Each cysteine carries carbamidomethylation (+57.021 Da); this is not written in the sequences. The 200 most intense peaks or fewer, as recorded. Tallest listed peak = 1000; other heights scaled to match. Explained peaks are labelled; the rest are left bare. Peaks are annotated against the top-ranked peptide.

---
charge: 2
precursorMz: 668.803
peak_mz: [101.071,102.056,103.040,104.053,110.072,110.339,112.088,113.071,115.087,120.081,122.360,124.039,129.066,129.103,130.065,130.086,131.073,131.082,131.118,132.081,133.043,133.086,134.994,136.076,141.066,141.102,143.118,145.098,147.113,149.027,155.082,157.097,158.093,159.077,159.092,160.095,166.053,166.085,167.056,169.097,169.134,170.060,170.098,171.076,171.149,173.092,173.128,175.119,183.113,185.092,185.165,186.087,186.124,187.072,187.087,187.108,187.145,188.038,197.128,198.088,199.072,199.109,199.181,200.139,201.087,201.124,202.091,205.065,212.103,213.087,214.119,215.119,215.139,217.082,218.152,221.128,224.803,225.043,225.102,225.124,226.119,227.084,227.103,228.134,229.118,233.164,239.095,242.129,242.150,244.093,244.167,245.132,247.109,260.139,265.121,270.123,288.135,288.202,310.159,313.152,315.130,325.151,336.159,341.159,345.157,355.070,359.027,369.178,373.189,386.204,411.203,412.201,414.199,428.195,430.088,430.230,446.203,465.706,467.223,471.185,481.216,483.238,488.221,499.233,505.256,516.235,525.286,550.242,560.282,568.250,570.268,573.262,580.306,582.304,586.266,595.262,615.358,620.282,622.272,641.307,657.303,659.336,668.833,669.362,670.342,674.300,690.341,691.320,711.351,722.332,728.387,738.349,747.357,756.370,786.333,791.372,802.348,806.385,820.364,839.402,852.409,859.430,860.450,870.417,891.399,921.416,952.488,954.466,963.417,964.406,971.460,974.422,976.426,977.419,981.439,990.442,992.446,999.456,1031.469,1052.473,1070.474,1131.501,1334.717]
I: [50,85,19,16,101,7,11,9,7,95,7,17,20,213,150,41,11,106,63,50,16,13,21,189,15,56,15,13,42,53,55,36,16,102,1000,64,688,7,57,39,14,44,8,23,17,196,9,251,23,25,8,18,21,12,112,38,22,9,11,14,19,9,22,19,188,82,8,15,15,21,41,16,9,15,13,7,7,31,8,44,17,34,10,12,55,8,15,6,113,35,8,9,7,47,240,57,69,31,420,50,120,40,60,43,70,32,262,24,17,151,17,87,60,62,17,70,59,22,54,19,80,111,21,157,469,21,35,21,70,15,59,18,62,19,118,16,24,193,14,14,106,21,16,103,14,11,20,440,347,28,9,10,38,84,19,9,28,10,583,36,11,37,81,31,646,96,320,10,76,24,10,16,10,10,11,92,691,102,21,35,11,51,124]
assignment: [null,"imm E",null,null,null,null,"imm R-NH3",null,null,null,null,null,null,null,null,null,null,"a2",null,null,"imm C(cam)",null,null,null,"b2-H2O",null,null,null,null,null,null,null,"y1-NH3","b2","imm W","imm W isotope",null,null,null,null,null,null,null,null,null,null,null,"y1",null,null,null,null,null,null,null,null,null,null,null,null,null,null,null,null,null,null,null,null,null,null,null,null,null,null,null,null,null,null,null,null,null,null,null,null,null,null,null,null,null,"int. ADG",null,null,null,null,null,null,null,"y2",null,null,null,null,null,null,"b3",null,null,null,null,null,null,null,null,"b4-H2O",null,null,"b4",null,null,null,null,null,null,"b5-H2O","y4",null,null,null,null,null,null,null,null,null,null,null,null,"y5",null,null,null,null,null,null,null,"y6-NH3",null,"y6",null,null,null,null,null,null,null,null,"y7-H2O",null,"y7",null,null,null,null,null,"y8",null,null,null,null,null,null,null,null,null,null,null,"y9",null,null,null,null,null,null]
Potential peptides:
1. SAWTAEADGCIR (0.99)
PTMs: only the fixed ones
Chemical formula: C55H85N17O20S
Monoisotopic mass: 1335.5877 Da
Explained intensity: 38%
Precursor neutral mass: 1335.591 Da
Residues the ladder does not order: S1-A2, G9-C10

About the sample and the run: Sample species: Trypanosoma brucei. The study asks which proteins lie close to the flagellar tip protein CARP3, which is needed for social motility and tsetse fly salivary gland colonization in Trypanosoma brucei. Experimental condition: material: cells; time: bloodstream form. Proteins were proteolysed with trypsin. Recorded on Q Exactive. Where isotope peaks gave a fragment's charge, it was converted to its singly charged m/z.